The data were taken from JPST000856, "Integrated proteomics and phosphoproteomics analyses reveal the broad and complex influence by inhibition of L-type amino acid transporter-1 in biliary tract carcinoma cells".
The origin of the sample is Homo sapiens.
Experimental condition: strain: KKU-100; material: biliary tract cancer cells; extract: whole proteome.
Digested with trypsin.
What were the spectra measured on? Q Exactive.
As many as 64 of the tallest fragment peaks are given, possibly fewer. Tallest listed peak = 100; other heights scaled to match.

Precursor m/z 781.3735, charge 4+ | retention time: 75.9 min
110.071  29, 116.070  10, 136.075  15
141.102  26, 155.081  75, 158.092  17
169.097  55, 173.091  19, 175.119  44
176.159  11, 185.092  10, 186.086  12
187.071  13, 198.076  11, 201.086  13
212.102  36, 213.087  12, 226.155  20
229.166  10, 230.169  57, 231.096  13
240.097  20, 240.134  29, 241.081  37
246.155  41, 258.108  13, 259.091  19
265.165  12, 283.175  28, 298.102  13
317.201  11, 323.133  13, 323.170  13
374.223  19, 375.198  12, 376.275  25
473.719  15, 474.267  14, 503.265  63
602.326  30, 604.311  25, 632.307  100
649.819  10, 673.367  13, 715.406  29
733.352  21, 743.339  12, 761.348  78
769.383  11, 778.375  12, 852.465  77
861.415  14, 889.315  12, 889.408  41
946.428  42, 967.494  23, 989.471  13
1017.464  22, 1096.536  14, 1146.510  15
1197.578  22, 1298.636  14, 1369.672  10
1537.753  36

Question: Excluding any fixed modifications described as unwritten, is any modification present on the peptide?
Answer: Yes, the peptide is modified: a TMT 6/10/11-plex tag on the N-terminus.

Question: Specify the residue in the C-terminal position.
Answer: R, that is, arginine.

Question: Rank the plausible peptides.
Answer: [TMT6plex]-SGEEEQGAEEGPGVPAATTEDHIQVEAR
Posterior probability: 99%

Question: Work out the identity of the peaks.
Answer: 110.071 imm H; 141.102 internal PA-CO; 155.081 internal GP; 158.092 y1-NH3; 169.097 internal PA; 173.091 internal AT; 175.119 y1; 186.086 internal QG; 187.071 internal GE; 201.086 internal AE; 212.102 internal GPG; 213.087 internal TE-H2O; 230.169 whole tag; 231.096 internal TE; 240.097 internal EQ-H2O; 240.134 internal PAA; 241.081 internal EE-H2O; 246.155 y2; 258.108 internal EQ; 259.091 internal EE; 317.201 b1; 323.170 y8+++; 374.223 b2; 375.198 y3; 474.267 y4; 503.265 b3; 602.326 y5; 604.311 a4; 632.307 b4; 649.819 y11++; 715.406 y6; 733.352 a5; 743.339 b5-H2O; 761.348 b5; 769.383 y14++; 852.465 y7; 861.415 a6; 889.408 b6; 946.428 b7; 967.494 y8; 989.471 a8; 1017.464 b8; 1096.536 y9; 1146.510 b9; 1197.578 y10; 1298.636 y11; 1369.672 y12; 1537.753 y14